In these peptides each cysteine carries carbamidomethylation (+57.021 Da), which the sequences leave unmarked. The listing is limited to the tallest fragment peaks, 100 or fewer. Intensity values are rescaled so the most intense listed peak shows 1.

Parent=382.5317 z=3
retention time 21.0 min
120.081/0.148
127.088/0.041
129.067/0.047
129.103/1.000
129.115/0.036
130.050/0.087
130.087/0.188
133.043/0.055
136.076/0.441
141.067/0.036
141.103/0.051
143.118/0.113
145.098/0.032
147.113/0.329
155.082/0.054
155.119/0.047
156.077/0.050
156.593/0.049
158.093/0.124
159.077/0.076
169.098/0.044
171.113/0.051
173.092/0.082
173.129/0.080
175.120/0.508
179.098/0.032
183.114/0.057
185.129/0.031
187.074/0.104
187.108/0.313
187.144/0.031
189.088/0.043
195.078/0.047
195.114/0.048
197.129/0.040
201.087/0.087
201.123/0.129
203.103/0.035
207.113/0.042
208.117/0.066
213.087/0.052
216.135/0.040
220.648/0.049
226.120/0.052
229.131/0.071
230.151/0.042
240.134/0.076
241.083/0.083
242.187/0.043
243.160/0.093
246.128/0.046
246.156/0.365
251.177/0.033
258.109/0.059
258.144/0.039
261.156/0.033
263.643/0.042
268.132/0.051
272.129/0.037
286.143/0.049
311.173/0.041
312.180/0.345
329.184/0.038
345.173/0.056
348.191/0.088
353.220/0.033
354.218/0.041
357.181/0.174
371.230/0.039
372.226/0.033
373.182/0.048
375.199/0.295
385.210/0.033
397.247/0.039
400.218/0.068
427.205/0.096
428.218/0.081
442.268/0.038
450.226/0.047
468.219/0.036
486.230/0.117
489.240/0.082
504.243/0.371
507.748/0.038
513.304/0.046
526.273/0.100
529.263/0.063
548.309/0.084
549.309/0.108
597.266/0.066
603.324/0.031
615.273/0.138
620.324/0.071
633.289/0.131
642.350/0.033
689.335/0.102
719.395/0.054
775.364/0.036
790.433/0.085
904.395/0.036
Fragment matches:
175.12 y1
246.16 y2
375.20 y3
504.24 y4
633.29 y5
775.36 y7
904.40 y8
242.19 b2
371.23 b3
442.27 b4
513.30 b5
642.35 b6
158.09 y1-NH3
229.13 y2-NH3
179.10 y3-H2O²⁺
486.23 y4-H2O
615.27 y5-H2O
507.75 y9-H2O²⁺
353.22 b3-H2O
311.17 internal KEA-H2O
329.18 internal KEA
400.22 internal KEAA
129.12 imm R
Assignment: LKEAAEEEAR
Certainty: 99%
Close rivals: none found
Elemental formula: C47H80N14O19; Calculated monoisotopic mass: 1144.5724 Da; Intensity explained: 28%; Bond coverage: 8 of 9; From protein: U1-type domain-containing protein (101742122, A0A8R2AKQ9); Protein positions: 144-153; Protein's organism: Bombyx mori

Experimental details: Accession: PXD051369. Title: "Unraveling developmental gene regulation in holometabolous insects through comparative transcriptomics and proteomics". Taxonomy: Bombyx mori. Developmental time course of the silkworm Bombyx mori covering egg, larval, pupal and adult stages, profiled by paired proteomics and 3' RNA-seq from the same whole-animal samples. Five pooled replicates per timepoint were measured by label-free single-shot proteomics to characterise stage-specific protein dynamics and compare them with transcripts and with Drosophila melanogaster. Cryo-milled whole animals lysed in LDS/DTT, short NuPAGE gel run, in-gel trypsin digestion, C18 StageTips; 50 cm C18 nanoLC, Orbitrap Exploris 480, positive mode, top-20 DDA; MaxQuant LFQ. Sample details: material: whole animal; time: pupa, day 3 post-pupation; stage: pupa. Digestion was done with trypsin. Mass spectrometer Orbitrap Exploris 480, fragmentation HCD.